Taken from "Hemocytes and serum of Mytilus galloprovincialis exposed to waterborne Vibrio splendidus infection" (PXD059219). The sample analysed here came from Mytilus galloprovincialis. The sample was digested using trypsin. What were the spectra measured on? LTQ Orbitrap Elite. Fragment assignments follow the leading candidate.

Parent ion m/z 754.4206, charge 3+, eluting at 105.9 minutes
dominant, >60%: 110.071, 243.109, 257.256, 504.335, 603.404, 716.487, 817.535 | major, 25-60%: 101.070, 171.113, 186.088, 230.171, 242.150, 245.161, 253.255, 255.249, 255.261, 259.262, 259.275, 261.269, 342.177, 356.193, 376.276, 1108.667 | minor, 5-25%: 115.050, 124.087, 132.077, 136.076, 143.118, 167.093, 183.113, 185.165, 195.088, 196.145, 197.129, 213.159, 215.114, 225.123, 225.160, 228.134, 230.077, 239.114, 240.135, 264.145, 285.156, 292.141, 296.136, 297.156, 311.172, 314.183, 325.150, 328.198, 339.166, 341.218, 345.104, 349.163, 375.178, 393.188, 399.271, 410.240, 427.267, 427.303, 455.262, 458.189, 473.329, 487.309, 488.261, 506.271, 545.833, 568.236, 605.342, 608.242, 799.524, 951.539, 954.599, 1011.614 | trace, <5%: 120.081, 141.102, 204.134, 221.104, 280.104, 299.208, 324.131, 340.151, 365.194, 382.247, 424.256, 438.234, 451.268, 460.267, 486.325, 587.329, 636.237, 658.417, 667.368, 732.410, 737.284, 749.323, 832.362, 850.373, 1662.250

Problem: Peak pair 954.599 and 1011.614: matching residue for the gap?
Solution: Taking the difference yields 57.015, in agreement with glycine (G), residue mass 57.021.

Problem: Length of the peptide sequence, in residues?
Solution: Peptide length = 20 residues.

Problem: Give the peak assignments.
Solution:
* 101.07 = Imm-Q
* 110.07 = Imm-H
* 143.12 = a2+
* 171.11 = b2+
* 228.13 = b3+
* 230.08 = internal DGG
* 230.17 = whole tag
* 243.11 = internal GGQ
* 285.16 = internal GQV
* 292.14 = internal PGH
* 296.14 = internal GHT
* 328.20 = a4+
* 339.17 = b4-NH3+
* 341.22 = internal QVI
* 342.18 = internal GGQV
* 345.10 = internal DGGD
* 356.19 = b4+
* 376.28 = y1+
* 393.19 = internal PGHT
* 427.27 = a5+
* 438.23 = b5-NH3+
* 451.27 = internal HTIV
* 455.26 = b5+
* 486.33 = y2-H2O+
* 487.31 = y2-NH3+
* 504.34 = y2+
* 506.27 = internal PGHTI
* 545.83 = y8-H2O++
* 603.40 = y3+
* 605.34 = internal PGHTIV
* 716.49 = y4+
* 799.52 = y5-H2O+
* 817.54 = y5+
* 954.60 = y6+
* 1011.61 = y7+
* 1108.67 = y8+

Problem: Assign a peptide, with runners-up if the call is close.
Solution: IGGQVIQLDGGDPGHTIVQK[+229.1629], almost certain

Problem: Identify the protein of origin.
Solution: UspA domain-containing protein (MGAL_10B060754, A0A8B6BJ46), residues 94 to 113 (other genes whose proteins hold it: 1).

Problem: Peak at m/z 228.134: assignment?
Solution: The peak at m/z 228.134 comes from b3+, that is, the first 3 residues (IGG), charge 1+.

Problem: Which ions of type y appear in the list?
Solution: y1, y2, y3, y4, y5, y6, y7 and y8.

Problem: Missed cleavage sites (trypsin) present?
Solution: No, none.